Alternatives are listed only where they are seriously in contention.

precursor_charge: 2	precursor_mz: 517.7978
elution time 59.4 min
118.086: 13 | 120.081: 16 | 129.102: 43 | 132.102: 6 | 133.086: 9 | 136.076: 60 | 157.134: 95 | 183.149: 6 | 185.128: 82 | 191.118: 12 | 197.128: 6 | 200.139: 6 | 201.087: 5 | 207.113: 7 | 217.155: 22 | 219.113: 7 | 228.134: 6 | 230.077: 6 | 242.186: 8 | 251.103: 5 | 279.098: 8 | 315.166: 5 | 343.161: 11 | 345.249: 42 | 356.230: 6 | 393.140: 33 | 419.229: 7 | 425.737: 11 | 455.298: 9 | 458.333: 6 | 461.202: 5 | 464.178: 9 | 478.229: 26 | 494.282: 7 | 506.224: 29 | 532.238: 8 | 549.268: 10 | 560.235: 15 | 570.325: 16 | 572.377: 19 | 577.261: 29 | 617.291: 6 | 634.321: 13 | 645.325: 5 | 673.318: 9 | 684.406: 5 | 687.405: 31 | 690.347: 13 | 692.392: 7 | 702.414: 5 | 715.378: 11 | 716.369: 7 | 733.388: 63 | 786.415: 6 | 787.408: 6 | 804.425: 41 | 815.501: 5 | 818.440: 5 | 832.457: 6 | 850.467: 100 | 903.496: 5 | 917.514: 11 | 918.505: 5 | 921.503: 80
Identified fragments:
y1+	118.086
y2+	217.155
y3+	345.249
y4+	458.333
y5+	572.377
y6+	687.405
y7+	850.467
y7++	425.737
y8+	921.503
b2+	185.128
b5+	577.261
b6+	690.347
b7+	818.440
b8+	917.514
y7-H2O+	832.457
y8-H2O+	903.496
b5-NH3+	560.235
b6-NH3+	673.318
a2+	157.134
a5+	549.268
int NI-CO	200.139
int NI	228.134
int DN	230.077
int IK	242.186
int YD-CO	251.103
int YD	279.098
int DNI	343.161
int NIK	356.230
int YDN	393.140
int NIKV	455.298
int AYDN	464.178
int YDNI	506.224
imm. Y	136.076
Matches:
1. IAYDNIKVV 99%
Mods: none; Calculated mass: 1033.5808 Da; Mass error: +0.2 ppm; Matched intensity: 68%; Bond coverage: 8 of 8; Protein: DNA-directed RNA polymerase I subunit RPA43 (POLR1F, Q3B726); Measured neutral mass: 1033.581 Da; Residues whose order the peaks leave open: none

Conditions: The sample was taken from Homo sapiens. These peptides were analyzed without prior protease digestion. How were the spectra acquired? On Orbitrap Fusion Lumos, using HCD.